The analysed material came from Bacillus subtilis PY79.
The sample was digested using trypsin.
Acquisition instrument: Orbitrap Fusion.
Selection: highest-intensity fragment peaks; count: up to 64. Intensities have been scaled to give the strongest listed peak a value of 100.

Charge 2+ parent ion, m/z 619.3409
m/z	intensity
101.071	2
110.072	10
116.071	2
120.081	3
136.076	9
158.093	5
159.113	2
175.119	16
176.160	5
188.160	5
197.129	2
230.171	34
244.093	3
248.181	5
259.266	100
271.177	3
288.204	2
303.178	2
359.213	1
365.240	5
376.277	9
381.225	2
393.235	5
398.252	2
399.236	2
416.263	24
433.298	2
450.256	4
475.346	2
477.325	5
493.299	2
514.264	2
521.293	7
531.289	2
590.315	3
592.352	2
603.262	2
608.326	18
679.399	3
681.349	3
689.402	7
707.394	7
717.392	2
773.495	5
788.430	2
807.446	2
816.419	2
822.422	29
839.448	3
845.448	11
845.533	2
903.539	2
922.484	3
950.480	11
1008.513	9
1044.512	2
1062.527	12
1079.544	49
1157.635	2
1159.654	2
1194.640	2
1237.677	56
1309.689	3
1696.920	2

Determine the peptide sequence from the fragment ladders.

The precursor ion (m/z 619.3409, charge 2+) has a neutral mass of 1236.667 Da.

The y series goes from the C-terminus, and its starting value is water plus a proton (19.018):
y1 175.119: +156.101 = R
y2 288.204: +113.085 = L/I
y3 416.263: +128.059 = Q
y4 531.289: +115.026 = D
y6 717.392: +186.103 = perhaps S + V (order unknown)
y7 788.430: +71.038 = A
y8 845.448: +57.018 = G
Gap between the last y ion and the whole peptide (MH+): 392.23 = Y with the terminal +229.16

For the b series, read from the N-terminus and start from a proton (1.007):
b1 393.235: +392.228 = Y with the terminal +229.16
b2 450.256: +57.021 = G
b3 521.293: +71.037 = A
b4 608.326: +87.033 = S
b5 707.394: +99.068 = V
b6 822.422: +115.028 = D
b7 950.480: +128.058 = Q
From the end of the b ladder to the whole peptide (MH+, less water): 269.18 = perhaps L/I + R (order unknown)

The matching sequence is (+229.16)-YGASVDQIR, which has a calculated mass of 1236.667 Da. The ladders do not distinguish L from I.

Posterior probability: 99%
Ions assigned:
- 1237.677: precursor
- 230.171: intact tag
- 822.422: b6
- 416.263: y3
- 608.326: b4
- 175.119: y1
- 845.448: y8
- 950.480: b7
- 136.076: immonium Y
- 707.394: b5
- 521.293: b3
- 393.235: b1
- 158.093: y1-NH3
- 365.240: a1
- 450.256: b2
- 679.399: a5
- 590.315: b4-H2O
- 922.484: a7
- 271.177: y2-NH3
- 788.430: y7
- 398.252: y3-H2O
- 399.236: y3-NH3
- 717.392: y6
- 288.204: y2
- 493.299: a3
- 101.071: immonium Q
- 531.289: y4
- 514.264: y4-NH3